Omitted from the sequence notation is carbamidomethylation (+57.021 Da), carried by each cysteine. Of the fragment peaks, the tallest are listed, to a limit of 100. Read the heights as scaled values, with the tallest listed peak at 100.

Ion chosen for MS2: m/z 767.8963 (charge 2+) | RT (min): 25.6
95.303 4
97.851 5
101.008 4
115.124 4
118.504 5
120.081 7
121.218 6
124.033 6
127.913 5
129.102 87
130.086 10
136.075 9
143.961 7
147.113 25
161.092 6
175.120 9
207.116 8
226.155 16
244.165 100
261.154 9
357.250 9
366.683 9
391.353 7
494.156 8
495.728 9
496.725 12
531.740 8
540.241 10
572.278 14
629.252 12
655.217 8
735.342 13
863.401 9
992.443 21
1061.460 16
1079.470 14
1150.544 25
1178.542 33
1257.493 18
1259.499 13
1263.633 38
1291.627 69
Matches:
- RQSAEYQESVLPK: 99%
Modified residues: none
Calculated monoisotopic mass: 1533.7787 Da
Explained intensity: 75%
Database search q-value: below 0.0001
Order not fixed by the main ion series: R1-E5
Labelled peaks:
| m/z | ion |
|---|---|
| 147.11 | y1 +K |
| 244.17 | y2 +P |
| 357.25 | y3 +L |
| 572.28 | b5 |
| 735.34 | b6 +Y |
| 863.40 | b7 +Q |
| 992.44 | b8 +E |
| 496.73 | b8(2+) |
| 1079.47 | b9 +S |
| 540.24 | b9(2+) |
| 1178.54 | b10 +V |
| 1291.63 | b11 +L |
| 129.10 | y1-18 |
| 130.09 | y1-17 |
| 226.16 | y2-18 |
| 1061.46 | b9-18 |
| 1150.54 | a10 |
| 1263.63 | a11 |
| 136.08 | Y immonium |

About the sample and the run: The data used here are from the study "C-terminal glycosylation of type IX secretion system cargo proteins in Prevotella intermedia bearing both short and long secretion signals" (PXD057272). The sample under study is from Prevotella intermedia ATCC 25611 = DSM 20706. Recorded for this sample: strain: ATCC 25611; medium: brain-heart infusion and tryptic soy broth with hemin, vitamin K and cysteine; time: 24 h growth. Proteins were subjected to digestion with trypsin. The instrument in this experiment was Orbitrap Fusion Lumos.